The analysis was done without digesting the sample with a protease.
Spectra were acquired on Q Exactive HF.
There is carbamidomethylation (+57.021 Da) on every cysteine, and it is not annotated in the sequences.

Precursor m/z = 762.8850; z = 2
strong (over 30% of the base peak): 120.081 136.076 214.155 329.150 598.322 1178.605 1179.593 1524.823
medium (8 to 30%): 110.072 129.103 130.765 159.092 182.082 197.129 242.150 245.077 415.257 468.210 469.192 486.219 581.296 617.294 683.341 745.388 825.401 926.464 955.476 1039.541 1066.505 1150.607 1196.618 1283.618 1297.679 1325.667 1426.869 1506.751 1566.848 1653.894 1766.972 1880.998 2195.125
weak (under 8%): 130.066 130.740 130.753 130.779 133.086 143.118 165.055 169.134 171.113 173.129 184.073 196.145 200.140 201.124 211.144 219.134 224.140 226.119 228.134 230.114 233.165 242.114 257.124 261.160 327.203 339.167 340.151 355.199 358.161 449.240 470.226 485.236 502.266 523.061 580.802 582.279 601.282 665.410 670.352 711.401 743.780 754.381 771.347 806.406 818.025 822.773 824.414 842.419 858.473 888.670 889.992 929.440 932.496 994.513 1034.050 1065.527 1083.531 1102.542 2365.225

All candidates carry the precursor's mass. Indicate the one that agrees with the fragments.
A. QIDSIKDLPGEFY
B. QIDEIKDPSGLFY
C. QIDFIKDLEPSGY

Answer: B

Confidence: 99%
Peak assignments: 182.082 = y1 +Y | 329.150 = y2 +F | 683.341 = y6 | 926.464 = y8 +KD | 1039.541 = y9 +I | 1283.618 = y11 +DE | 242.150 = b2 +QI | 486.219 = b4 +DE | 842.419 = b7 +IKD | 1083.531 = b10 +PSG | 1196.618 = b11 +L | 224.140 = b2-H2O | 339.167 = b3-H2O | 340.151 = b3-NH3 | 468.210 = b4-H2O | 469.192 = b4-NH3 | 581.296 = b5-H2O | 582.279 = b5-NH3 | 355.199 = b6-H2O 2+ | 824.414 = b7-H2O | 825.401 = b7-NH3 | 1065.527 = b10-H2O | 1066.505 = b10-NH3 | 1178.605 = b11-H2O | 1179.593 = b11-NH3 | 1325.667 = b12-H2O | 214.155 = a2 | 143.118 = int(GL-CO) | 171.113 = int(GL) | 233.165 = int(LF-CO) | 242.114 = int(PSG) | 245.077 = int(DE) | 261.160 = int(LF) | 358.161 = int(IDE) | 502.266 = int(PSGLF) | 120.081 = imm(F) | 136.076 = imm(Y)